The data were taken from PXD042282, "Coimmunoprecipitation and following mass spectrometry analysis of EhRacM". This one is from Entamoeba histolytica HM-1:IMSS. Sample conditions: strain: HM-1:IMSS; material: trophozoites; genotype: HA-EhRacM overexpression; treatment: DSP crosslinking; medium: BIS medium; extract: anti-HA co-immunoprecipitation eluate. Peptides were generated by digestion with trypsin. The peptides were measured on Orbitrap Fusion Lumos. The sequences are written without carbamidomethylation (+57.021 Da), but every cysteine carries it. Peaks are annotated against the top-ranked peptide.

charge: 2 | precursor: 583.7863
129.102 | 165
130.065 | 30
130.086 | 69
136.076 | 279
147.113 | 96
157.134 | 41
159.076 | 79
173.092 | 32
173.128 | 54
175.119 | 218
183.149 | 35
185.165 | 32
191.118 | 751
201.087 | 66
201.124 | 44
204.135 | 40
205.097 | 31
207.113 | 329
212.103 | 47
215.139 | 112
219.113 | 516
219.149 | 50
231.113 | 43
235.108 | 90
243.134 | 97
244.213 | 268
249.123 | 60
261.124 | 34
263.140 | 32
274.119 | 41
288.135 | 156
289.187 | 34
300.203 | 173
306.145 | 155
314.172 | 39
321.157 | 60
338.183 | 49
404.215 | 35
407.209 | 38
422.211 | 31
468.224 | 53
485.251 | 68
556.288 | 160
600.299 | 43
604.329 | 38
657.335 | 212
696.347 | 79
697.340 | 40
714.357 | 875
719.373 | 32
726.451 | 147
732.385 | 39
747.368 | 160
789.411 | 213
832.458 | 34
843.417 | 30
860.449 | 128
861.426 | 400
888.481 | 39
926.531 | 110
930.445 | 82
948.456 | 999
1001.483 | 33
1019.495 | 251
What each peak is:
136.076	Imm-Y
159.076	internal-AS
173.092	internal-TA
175.119	y1
191.118	a2
205.097	internal-FG
207.113	internal-SF-CO
219.113	b2
235.108	internal-SF
288.135	b3-H2O
306.145	b3
321.157	y2-NH3
338.183	y2
422.211	y7-H2O^2
468.224	y3-NH3
485.251	y3
556.288	y4
657.335	y5
696.347	y6-H2O
714.357	y6
843.417	y7-H2O
861.426	y7
930.445	y8-H2O
948.456	y8
1001.483	y9-H2O
1019.495	y9
Peptide: FASFGTAFYR (99%)
Mods: none; Monoisotopic mass: 1165.5556 Da; Intensity explained: 68%; Bond coverage: 9 of 9; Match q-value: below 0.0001; Protein match: Ras-related protein Rab-7b (EHI_081330, A0A8U0WPE3); Location: 72-81; Measured neutral mass: 1165.558 Da